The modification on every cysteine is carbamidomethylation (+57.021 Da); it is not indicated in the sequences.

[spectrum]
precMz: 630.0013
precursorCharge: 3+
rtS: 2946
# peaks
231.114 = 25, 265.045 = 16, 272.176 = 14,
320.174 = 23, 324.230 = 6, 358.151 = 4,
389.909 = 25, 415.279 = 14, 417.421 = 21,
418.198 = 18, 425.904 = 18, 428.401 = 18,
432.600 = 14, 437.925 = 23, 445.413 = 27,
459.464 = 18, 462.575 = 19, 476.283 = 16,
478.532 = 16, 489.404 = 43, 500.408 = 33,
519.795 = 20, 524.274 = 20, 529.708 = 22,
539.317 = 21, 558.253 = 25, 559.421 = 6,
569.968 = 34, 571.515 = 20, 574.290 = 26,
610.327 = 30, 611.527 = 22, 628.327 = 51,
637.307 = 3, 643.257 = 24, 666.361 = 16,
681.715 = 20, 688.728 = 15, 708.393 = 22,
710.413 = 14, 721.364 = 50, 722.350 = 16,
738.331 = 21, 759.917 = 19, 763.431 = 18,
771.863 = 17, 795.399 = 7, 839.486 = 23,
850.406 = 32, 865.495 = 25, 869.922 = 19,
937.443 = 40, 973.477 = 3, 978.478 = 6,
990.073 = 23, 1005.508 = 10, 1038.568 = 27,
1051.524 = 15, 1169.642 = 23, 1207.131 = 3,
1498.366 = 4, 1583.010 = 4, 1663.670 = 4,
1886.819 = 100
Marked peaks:
- int. PLL, 324.23
- b5-NH3, 524.27
- y5, 574.29
- b6-H2O, 610.33
- b6, 628.33
- y6, 721.36
- y7, 850.41
- y8, 937.44
- b10, 1038.57
Candidate sequences:
#1 IAQEVSPLLSEFGNDIR, probability 90%
Modifications: none
Monoisotopic mass: 1886.9738 Da
Intensity explained: 21%
Backbone bonds with an ion: 5 of 16
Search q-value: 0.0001
Residues whose order the peaks leave open: I1-S6, P7-L9, G13-R17

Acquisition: The sample comes from Flavobacterium johnsoniae. The protease here was trypsin. For these measurements the instrument was timsTOF Pro.